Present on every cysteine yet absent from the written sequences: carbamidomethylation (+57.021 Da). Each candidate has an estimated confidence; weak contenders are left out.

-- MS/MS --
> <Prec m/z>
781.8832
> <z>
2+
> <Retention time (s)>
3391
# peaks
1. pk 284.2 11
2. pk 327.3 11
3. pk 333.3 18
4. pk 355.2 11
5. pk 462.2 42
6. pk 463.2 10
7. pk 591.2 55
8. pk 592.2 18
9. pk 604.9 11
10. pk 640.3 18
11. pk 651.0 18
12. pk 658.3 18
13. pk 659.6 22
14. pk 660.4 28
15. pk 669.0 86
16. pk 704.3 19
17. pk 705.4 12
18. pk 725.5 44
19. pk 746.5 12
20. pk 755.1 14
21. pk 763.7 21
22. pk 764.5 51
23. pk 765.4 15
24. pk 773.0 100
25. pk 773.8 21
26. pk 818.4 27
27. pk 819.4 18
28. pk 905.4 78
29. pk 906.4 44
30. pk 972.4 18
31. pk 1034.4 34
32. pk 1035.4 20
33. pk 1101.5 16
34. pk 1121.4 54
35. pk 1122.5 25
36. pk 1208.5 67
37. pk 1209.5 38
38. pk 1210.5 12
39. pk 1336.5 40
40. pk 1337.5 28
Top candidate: ILGASSQ[Deamidated]SNLEETGR
Probability correct: 85%
Lower-ranked matches: ILGASSQSN[Deamidated]LEETGR (confidence 10%)
The peaks do not settle the modification site.
Calculated mass: 1561.7584 Da; Error: -4.2 ppm; Observed mass: 1561.752 Da
Matched peaks (first sequence): [(333.3, "y3"), (462.2, "y4"), (591.2, "y5"), (704.3, "y6"), (818.4, "y7"), (905.4, "y8"), (1034.4, "y9"), (1121.4, "y10"), (1208.5, "y11"), (604.9, "y11(2+)"), (1336.5, "y13"), (669.0, "y13(2+)"), (725.5, "y14(2+)"), (284.2, "b3"), (355.2, "b4"), (658.3, "b7"), (972.4, "b10"), (1101.5, "b11"), (640.3, "b7-H2O or y12(2+)"), (773.0, "parent-H2O(2+)"), (463.2, "y4 iso1"), (592.2, "y5 iso1"), (819.4, "y7 iso1"), (906.4, "y8 iso1"), (1035.4, "y9 iso1"), (1122.5, "y10 iso1"), (1209.5, "y11 iso1"), (1337.5, "y13 iso1")]

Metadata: The origin of the sample is Magallana gigas. The sample: material: gill mitochondria; extract: phosphoprotein-enriched mitochondrial proteins. enzyme=trypsin. The technique used to fragment the peptides was CID. Expect fragment mass errors of up to 0.5 m/z.